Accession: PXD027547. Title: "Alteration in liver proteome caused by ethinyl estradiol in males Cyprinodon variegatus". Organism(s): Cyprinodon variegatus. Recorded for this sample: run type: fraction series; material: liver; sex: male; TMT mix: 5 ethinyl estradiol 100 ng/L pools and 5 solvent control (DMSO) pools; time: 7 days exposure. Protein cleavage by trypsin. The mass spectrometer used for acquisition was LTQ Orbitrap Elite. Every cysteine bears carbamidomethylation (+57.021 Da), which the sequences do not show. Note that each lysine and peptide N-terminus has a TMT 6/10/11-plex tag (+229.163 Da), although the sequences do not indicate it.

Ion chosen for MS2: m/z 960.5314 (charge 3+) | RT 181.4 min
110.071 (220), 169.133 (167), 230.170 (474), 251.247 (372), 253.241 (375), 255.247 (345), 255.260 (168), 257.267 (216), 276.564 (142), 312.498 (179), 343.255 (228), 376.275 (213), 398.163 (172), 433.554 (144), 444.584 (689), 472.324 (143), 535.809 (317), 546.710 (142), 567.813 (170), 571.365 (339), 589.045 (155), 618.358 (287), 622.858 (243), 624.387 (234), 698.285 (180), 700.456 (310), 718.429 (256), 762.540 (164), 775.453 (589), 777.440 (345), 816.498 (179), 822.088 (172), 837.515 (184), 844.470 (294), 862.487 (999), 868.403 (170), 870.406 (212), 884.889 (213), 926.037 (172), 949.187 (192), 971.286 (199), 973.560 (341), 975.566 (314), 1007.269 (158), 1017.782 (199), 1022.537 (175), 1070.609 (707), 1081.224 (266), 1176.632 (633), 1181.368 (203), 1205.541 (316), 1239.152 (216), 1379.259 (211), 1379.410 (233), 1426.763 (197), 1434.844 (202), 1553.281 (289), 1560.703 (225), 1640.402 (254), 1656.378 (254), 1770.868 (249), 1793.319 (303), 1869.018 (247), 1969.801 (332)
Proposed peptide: LLDFGSLSNLQVTQPPVGM(+15.99)NFK [good, 90%]
Elemental formula: C125[13C]8H213N29[15N]2O37S; Mass error: +1.9 ppm; Cleavages seen: 8 of 21; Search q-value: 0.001; Protein: Small ribosomal subunit protein eS17 (A0A3Q2E1M9); Precursor neutral mass: 2878.572 Da
Ion assignments: 376.275 -> y1+, 567.813 -> y8++, 343.255 -> b1+, 571.365 -> b3+, 718.429 -> b4+, 775.453 -> b5+, 862.487 -> b6+, 975.566 -> b7+, 777.440 -> y5-CH4SO+, 973.560 -> y7-CH4SO+, 535.809 -> y8-CH4SO++, 844.470 -> b6-H2O+, 230.170 -> intact tag